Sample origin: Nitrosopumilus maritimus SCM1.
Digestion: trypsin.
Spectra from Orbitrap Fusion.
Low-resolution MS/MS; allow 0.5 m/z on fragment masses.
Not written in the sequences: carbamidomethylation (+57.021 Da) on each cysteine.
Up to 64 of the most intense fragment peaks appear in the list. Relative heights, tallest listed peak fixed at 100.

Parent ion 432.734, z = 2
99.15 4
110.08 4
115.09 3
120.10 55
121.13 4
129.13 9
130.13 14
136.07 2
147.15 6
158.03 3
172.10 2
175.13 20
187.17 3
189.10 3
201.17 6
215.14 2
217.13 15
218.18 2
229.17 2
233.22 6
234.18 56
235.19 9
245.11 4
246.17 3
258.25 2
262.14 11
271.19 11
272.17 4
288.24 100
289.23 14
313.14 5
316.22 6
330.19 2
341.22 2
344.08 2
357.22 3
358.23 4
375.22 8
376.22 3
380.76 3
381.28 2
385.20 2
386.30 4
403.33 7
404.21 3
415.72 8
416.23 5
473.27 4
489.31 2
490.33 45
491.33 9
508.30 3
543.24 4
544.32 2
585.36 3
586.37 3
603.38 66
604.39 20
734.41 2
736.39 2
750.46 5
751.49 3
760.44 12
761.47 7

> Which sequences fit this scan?
NFLSDLR (prob. 99%)

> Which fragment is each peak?
mz,ion
120.10,F immonium
175.13,y1
234.18,a2
245.11,b2-NH3
262.14,b2
271.19,y2-NH3
288.24,y2
357.22,b3-H2O
358.23,b3-NH3
375.22,b3
376.22,b3 M+1
385.20,y3-H2O
403.33,y3
404.21,y3 M+1
473.27,y4-NH3
490.33,y4
491.33,y4 M+1
585.36,y5-H2O
586.37,y5-NH3
603.38,y5
604.39,y5 M+1
750.46,y6
751.49,y6 M+1

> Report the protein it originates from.
Glutamate-1-semialdehyde 2,1-aminomutase (hemL, A9A1A0), residues 213 to 219.

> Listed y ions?
y1, y2, y3, y4, y5 and y6.

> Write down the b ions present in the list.
b2 and b3.

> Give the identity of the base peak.
m/z 288.24, ion y2, the last 2 residues (LR), charge 1+.